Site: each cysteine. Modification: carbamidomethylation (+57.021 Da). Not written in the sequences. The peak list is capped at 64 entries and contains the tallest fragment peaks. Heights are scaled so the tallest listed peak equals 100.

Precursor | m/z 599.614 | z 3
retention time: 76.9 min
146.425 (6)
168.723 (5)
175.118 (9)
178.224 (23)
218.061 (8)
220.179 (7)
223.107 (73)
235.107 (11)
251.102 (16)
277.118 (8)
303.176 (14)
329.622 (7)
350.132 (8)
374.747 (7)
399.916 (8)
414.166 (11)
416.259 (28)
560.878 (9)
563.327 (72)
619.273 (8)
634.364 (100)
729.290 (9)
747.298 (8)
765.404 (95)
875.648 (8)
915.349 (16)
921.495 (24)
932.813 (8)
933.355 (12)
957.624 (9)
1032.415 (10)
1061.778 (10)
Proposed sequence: SYYADFEGVMAFLQR (99%)
Elemental formula: C83H117N19O24S | Calculated monoisotopic mass: 1795.8240 Da | Intensity explained: 79% | Bond coverage: 11 of 14 | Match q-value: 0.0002 | Protein's organism: Mycolicibacterium smegmatis | Neutral mass: 1795.820 Da | Order not fixed by the main ion series: S1-Y2, A4-F6
Assigned peaks:
ion	m/z
y1	175.118
a2	223.107
int YA	235.107
b2	251.102
int FE	277.118
y2	303.176
int YAD	350.132
b3	414.166
y3	416.259
y4	563.327
y5	634.364
b6-H2O	729.290
b6	747.298
y6	765.404
b8-H2O	915.349
y8	921.495
b8	933.355

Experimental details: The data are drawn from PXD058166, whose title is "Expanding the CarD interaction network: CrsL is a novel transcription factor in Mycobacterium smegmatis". In terms of species, the sample is from Mycolicibacterium smegmatis. Sample details: material: cells; genotype: CarD-FLAG; treatment: anhydrotetracycline induction; dose: 1 ng/mL anhydrotetracycline; time: exponential phase (6 h); medium: Middlebrook 7H9 with 0.2% glycerol and 0.05% Tween 80; extract: anti-FLAG immunoprecipitation eluate. Proteins were proteolysed with trypsin. Fragment spectra were generated by HCD and measured on Orbitrap Fusion Lumos.